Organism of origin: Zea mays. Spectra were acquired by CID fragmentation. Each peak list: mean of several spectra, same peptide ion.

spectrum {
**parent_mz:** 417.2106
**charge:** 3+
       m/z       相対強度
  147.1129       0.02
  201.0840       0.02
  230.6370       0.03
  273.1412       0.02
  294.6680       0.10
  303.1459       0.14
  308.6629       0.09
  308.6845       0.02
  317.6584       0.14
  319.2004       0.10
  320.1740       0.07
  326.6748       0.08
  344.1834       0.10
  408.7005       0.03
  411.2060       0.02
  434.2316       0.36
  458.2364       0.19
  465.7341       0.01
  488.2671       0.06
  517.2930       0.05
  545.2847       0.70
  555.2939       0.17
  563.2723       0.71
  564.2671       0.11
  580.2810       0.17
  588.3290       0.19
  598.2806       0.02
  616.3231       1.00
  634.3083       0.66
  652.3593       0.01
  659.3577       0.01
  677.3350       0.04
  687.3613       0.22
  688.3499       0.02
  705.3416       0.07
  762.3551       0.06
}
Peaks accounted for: y1 at 147.1129; y3 at 319.2004; y4 at 434.2316; y5 at 563.2723; y6 at 634.3083; y6++ at 317.6584; y7 at 705.3416; y8 at 762.3551; y10++ at 465.7341; b2 at 320.1740; b4 at 488.2671; b5 at 545.2847; b5++ at 273.1412; b6 at 616.3231; b6++ at 308.6629; b7 at 687.3613; b7++ at 344.1834; b8++ at 408.7005; b2-NH3 at 303.1459; a5 at 517.2930; a6 at 588.3290; a7 at 659.3577; precursor-H2O+++ at 411.2060; int. AE at 201.0840; y5 M+1 at 564.2671
Proposed peptide: YRPAGAAEDTAK
Probability: 0.99
Modified residues: none
Elemental formula: C53H84N16O19
Calculated monoisotopic mass: 1248.6099 Da
Bond coverage: 8 of 11